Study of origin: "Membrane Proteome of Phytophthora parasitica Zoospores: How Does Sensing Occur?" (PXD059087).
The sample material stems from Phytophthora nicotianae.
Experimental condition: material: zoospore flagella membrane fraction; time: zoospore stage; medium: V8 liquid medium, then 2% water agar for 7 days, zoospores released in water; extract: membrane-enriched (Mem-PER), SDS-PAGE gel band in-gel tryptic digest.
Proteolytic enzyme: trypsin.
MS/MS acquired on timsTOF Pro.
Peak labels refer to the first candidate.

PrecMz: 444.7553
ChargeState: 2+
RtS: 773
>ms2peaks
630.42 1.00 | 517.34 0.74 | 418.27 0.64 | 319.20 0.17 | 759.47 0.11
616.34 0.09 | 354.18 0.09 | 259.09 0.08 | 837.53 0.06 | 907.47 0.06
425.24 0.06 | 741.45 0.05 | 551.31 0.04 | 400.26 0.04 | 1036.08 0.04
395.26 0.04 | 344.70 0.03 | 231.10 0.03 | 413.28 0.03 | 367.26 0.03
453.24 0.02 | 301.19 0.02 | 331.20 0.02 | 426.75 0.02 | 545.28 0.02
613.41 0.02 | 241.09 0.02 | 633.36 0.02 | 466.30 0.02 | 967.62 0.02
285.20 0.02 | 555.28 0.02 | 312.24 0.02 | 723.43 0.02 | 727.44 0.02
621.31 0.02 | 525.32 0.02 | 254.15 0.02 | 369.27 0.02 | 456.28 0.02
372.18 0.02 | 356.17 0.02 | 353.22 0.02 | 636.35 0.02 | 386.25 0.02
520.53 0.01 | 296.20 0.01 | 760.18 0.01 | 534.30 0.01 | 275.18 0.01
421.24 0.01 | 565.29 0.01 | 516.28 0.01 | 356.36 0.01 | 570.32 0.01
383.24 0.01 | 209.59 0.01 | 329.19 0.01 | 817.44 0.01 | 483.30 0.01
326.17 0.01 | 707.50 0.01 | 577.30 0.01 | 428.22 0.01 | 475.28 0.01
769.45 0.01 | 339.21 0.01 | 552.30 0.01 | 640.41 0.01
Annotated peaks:
  319.20 y3
  418.27 y4
  517.34 y5
  630.42 y6
  759.47 y7
  259.09 b2
  372.18 b3
  570.32 b5
  301.19 y3-H2O
  400.26 y4-H2O
  613.41 y6-NH3
  741.45 y7-H2O
  453.24 b4-H2O
  552.30 b5-H2O
  231.10 a2
  413.28 internal LVVT
Call: EELVVTAK
Est. probability: 99%
Molecular formula: C39H69N9O14
Precursor error: -0.4 ppm
Bonds covered: 5 of 7
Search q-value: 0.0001
Precursor neutral mass: 887.496 Da